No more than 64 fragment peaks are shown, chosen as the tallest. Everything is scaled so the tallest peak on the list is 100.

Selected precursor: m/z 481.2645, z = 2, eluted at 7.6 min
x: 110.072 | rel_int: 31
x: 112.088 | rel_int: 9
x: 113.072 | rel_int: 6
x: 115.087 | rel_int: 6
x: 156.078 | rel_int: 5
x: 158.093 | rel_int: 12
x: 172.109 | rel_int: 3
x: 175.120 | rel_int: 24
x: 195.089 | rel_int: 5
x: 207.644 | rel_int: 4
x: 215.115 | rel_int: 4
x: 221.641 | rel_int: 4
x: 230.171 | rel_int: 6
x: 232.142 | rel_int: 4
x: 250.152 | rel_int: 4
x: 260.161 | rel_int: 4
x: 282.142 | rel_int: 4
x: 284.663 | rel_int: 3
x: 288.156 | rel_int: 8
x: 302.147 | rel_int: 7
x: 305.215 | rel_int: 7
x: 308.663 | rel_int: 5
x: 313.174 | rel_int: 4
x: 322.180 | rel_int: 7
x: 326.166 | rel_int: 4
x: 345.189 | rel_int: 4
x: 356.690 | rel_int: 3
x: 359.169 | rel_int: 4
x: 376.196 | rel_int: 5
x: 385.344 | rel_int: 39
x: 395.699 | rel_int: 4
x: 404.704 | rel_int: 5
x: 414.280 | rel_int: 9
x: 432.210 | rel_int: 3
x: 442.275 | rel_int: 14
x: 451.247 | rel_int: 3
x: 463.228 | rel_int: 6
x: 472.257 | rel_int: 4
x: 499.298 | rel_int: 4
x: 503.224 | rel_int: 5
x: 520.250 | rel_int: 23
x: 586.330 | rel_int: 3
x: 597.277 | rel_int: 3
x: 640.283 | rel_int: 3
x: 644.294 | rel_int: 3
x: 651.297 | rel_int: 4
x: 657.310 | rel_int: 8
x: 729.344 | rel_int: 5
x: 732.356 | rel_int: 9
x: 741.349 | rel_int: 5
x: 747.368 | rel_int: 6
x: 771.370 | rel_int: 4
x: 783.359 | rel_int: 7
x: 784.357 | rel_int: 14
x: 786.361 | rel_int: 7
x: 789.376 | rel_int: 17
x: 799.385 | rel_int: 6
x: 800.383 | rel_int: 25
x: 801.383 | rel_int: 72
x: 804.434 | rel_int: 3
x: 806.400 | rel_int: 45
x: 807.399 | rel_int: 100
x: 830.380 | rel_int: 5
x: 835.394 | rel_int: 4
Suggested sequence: [TMTpro]-HGSGSGR
Chance of being right: 0.99
Calculated mass: 960.5062 Da
Precursor error: +8.6 ppm
Intensity explained: 28%
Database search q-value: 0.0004
From protein: Hornerin (HRNR, Q86YZ3)
Species: Homo sapiens
Peak annotations:
imm. H	110.072
imm. R-NH3	112.088
y1-NH3	158.093
y1	175.120
y2-NH3	215.115
y2	232.142
y3-NH3	302.147
intact tag	305.215
b4-H2O++	313.174
b4++	322.180
b5-H2O++	356.690
y4-NH3	359.169
y4	376.196
a1	414.280
b1	442.275
y5	463.228
precursor-H2O++	472.257
b2	499.298
y6-NH3	503.224
y6	520.250
b3	586.330

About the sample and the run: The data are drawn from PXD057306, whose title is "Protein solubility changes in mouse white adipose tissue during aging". The sample was taken from Mus musculus. Recorded for this sample: run type: fraction series; material: white adipose tissue; fraction: basic pH reverse phase fraction 12. The enzyme used for digestion was trypsin. The peptide ions were fragmented by HCD; the mass spectrometer was Q Exactive HF.